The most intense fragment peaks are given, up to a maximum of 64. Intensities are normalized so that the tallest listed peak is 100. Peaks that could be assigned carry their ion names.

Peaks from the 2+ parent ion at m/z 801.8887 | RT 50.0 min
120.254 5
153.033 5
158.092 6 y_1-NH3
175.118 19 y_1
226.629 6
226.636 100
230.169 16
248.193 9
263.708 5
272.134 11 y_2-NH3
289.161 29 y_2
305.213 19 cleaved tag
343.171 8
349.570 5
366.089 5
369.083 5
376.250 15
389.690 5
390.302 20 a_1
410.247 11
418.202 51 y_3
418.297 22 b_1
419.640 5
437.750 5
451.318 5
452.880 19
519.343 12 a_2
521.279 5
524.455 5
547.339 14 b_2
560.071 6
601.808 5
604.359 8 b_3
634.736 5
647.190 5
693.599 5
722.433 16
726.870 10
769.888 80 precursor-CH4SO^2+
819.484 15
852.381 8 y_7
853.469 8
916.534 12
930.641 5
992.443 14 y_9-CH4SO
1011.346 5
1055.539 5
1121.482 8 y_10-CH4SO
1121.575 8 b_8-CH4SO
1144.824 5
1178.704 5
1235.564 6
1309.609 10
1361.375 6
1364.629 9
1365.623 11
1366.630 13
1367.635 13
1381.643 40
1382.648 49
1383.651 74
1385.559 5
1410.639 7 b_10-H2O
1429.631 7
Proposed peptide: (+304.21)-IEGM(+15.99)GYVDENR
Confidence: 0.99
Modifications: a TMTpro tag on the N-terminus and oxidation on M4; Calculated monoisotopic mass: 1601.7680 Da; Matched intensity: 36%; Bond coverage: 7 of 10; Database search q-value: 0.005; From protein: Microtubule-associated protein (Map4, A0A0G2JFH2)

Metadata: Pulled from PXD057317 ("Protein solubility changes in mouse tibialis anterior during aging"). The sample under study is from Mus musculus. Conditions of this sample: material: tibialis anterior muscle; fraction: 54. Enzyme: trypsin. Fragmentation was carried out by HCD, with Orbitrap Exploris 480 as the instrument.